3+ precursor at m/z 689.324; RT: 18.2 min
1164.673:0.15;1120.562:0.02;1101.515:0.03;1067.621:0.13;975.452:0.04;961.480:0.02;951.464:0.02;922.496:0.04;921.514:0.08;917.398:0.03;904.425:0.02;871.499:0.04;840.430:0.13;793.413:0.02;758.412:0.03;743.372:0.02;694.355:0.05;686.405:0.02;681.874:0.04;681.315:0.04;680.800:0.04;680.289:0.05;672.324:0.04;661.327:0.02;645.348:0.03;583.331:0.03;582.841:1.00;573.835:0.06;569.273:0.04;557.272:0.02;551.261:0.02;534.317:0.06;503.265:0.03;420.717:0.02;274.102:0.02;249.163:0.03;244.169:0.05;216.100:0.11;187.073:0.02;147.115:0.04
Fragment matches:
147.12,y1 +K
557.27,y5
743.37,y7 +SV
840.43,y8 +P
420.72,y8²⁺
216.10,b3 +AGS
951.46,y9-NH3
Interpretation: AGSSGNSC(cam)ITYQPSVSGEHK 0.90
Modified residues: carbamidomethylation on C8
Formula: C84H132N26O33S
Monoisotopic mass: 2064.9171 Da
Share of listed intensity explained: 13%
Bonds covered: 5 of 19
Protein match: Phosphatidylinositol 4-phosphate 5-kinase type-1 alpha (PIP5K1A, Q99755)
Residues: 473-492
Organism: Homo sapiens
Precursor neutral mass: 2064.950 Da
Residues whose order the peaks leave open: A1-S3, S4-Q12, S14-V15, S16-H19

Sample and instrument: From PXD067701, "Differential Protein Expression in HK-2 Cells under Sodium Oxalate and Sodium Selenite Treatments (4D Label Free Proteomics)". The material is from Homo sapiens. Sample conditions: strain: HK-2; material: cells. Proteolysis: trypsin. For these measurements the instrument was Q Exactive and fragmentation was done by HCD.